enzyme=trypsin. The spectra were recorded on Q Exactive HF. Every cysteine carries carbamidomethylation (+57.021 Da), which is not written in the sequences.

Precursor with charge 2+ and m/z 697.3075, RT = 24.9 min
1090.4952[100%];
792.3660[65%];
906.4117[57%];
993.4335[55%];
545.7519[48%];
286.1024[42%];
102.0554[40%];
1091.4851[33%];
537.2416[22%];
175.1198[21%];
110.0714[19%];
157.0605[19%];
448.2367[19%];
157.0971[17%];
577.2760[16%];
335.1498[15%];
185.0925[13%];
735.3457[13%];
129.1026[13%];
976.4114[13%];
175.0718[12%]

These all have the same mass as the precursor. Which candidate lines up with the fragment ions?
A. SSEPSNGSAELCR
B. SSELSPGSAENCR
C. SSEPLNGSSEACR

A = SSEPSNGSAELCR.

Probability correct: 99%
Peaks accounted for: 175.1198 y1, 335.1498 y2, 448.2367 y3, 577.2760 y4, 735.3457 y6, 792.3660 y7, 906.4117 y8, 993.4335 y9, 1090.4952 y10, 545.7519 y10++, 175.0718 b2, 976.4114 y9-NH3, 537.2416 y10-NH3++, 157.0605 b2-H2O, 286.1024 b3-H2O, 157.0971 int. PS-CO, 185.0925 int. PS, 102.0554 imm E